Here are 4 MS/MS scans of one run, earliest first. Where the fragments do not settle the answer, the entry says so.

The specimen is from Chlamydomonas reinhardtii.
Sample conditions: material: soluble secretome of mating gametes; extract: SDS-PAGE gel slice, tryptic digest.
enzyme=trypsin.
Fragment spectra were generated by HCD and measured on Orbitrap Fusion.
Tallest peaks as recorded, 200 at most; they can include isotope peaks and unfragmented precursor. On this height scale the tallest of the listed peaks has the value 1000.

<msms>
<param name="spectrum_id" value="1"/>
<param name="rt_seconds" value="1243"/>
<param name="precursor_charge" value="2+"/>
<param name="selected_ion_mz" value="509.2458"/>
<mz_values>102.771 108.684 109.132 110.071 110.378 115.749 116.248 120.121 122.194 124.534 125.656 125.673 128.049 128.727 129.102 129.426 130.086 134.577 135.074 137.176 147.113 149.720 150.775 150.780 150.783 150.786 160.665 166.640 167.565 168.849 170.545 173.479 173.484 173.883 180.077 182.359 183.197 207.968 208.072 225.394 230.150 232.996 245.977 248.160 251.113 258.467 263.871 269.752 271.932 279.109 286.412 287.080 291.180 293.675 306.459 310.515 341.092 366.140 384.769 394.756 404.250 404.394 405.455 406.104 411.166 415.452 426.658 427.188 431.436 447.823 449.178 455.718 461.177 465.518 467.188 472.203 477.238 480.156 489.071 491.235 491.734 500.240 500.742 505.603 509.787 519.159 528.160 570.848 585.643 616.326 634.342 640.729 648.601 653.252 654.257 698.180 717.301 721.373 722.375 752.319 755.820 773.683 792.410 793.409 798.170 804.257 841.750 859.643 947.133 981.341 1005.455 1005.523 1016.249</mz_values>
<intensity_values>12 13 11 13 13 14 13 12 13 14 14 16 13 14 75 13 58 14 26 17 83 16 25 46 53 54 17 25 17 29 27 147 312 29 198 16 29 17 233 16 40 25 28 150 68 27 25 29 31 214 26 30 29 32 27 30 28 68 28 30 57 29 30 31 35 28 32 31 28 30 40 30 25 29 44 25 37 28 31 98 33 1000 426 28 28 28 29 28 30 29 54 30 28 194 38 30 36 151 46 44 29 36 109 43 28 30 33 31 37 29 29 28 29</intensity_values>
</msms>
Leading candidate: unassigned

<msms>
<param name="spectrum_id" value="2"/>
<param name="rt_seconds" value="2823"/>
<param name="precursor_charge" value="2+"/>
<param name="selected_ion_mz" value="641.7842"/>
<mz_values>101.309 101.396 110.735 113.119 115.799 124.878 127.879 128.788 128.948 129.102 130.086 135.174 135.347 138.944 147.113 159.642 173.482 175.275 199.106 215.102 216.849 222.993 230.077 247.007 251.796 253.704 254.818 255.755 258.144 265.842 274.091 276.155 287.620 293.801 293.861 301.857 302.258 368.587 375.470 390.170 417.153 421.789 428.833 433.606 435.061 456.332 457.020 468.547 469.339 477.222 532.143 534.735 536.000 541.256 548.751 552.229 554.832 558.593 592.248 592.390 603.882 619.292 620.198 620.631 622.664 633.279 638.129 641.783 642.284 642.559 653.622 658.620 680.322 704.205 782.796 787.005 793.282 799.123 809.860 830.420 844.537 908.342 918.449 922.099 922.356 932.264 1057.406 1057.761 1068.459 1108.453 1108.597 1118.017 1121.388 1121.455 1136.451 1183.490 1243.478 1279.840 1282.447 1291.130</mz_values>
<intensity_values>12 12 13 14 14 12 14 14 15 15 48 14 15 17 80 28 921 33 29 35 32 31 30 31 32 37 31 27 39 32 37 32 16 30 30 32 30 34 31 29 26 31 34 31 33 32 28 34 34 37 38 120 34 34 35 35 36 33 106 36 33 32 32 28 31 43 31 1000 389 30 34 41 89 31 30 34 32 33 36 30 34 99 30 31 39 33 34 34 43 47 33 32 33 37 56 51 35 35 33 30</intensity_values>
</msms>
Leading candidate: not identified

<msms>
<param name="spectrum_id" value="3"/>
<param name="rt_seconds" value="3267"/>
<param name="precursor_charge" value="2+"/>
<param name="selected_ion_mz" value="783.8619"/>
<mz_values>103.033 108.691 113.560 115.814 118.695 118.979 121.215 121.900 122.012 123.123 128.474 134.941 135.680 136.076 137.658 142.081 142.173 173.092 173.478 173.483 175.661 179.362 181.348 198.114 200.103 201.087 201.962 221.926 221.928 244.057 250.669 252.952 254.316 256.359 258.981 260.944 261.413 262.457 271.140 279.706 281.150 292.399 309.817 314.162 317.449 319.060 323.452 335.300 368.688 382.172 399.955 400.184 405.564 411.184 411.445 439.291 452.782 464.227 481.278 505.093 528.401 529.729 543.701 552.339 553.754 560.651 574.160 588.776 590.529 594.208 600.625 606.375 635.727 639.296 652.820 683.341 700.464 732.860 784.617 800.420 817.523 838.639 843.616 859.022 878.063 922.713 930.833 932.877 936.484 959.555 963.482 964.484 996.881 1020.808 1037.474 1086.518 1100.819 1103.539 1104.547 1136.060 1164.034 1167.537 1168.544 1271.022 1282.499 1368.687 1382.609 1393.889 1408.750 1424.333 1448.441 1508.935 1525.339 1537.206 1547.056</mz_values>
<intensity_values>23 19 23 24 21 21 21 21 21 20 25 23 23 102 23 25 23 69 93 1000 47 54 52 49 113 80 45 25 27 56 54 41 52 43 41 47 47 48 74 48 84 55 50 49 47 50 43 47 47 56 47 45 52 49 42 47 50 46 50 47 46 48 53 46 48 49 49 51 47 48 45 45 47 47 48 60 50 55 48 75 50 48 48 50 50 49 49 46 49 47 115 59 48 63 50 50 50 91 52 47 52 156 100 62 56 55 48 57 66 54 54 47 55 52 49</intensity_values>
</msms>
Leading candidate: not identified

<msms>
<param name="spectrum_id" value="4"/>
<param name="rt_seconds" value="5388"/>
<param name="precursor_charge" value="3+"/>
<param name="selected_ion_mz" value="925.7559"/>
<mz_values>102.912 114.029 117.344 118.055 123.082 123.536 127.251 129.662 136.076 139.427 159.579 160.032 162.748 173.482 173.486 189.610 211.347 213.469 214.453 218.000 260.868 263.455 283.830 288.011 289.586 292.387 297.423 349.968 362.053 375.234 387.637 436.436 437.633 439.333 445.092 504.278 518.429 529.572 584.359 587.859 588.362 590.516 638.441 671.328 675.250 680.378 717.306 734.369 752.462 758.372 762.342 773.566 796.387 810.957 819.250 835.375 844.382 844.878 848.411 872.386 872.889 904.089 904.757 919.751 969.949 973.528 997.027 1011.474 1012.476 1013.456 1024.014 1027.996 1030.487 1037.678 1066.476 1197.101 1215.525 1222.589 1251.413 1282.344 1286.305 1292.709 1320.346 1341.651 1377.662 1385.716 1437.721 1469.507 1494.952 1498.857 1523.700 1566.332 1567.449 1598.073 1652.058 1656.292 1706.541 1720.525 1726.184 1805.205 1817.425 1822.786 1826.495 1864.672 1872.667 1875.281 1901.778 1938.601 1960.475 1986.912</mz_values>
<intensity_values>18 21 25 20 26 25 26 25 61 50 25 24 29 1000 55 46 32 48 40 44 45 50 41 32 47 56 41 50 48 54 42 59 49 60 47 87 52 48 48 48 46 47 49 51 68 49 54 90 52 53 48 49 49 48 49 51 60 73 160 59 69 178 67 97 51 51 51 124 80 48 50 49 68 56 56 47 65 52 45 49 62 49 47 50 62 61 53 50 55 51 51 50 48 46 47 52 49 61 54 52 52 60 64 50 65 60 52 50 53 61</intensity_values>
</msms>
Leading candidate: no reliable match
Several fragments fit a peptide of similar m/z: KFEVYSFEGPGVAM[Oxidation]GM[Oxidation]YNTEESIR/3 at m/z 925.09, with y3+ 375.234, y4+ 504.278, y6+ 734.369, y7+ 848.411, y8+ 1011.474, b8+ 1030.487, y10+ 1215.525